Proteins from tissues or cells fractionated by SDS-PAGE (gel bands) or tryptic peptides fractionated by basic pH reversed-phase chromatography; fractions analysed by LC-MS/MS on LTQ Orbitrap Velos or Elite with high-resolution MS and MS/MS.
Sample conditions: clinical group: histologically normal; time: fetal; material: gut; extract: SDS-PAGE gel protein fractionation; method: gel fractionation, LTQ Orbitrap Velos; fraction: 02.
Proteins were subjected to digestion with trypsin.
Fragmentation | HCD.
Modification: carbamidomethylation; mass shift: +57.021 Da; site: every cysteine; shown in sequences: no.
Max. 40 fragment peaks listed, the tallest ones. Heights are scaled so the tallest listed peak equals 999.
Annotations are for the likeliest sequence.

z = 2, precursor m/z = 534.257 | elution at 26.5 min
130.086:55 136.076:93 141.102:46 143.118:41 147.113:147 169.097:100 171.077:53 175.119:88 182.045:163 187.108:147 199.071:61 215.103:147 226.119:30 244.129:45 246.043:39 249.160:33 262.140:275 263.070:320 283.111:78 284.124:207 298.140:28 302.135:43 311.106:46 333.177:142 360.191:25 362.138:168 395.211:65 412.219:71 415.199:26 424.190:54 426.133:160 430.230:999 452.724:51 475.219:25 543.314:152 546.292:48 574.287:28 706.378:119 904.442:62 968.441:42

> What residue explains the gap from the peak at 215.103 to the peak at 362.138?
Spacing 147.035 -> methionine (M) with oxidation, residue mass 147.035.

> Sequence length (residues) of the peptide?
It contains 9 residues.

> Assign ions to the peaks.
| m/z | ion |
|---|---|
| 147.113 | y(1) +K |
| 262.140 | y(2) +D |
| 333.177 | y(3) +A |
| 430.230 | y(4) +P |
| 543.314 | y(5) +L |
| 706.378 | y(6) +Y |
| 968.441 | y(8) +DM[Oxidation] |
| 215.103 | b(2) +VD |
| 362.138 | b(3) +M[Oxidation] |
| 130.086 | y(1)-NH3 |
| 244.129 | y(2)-H2O |
| 412.219 | y(4)-H2O |
| 904.442 | y(8)-CH4SO |
| 298.140 | b(3)-CH4SO |
| 574.287 | b(5)-CH4SO |
| 187.108 | a(2) |
| 141.102 | PA-CO internal |
| 169.097 | PA internal |
| 263.070 | DM[Oxidation] internal |
| 283.111 | M[Oxidation]Y-CO internal |
| 284.124 | PAD internal |
| 311.106 | M[Oxidation]Y internal |
| 424.190 | M[Oxidation]YL internal |
| 426.133 | DM[Oxidation]Y internal |
| 136.076 | immonium Y |

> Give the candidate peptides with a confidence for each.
{"VDM[Oxidation]YLPADK": "99%"}